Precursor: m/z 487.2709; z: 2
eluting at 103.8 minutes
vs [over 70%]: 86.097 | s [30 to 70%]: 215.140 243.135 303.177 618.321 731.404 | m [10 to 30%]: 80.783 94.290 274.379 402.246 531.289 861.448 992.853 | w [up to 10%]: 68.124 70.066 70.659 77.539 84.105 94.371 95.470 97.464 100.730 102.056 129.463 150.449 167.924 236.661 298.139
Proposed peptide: IEISELNR, fairly confident
Modifications: none; Chemical formula: C41H72N12O15; Precursor mass error: +3.3 ppm; Share of listed intensity explained: 55%; Residues whose order the peaks leave open: I1-E2, L6-R8
Ions assigned: 86.097 [immonium L/I], 102.056 [immonium E], 215.140 [a2], 243.135 [b2], 402.246 [y3], 531.289 [y4], 618.321 [y5], 731.404 [y6]

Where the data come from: Digestion: trypsin. Fragment spectra were generated by HCD and measured on Q Exactive HF.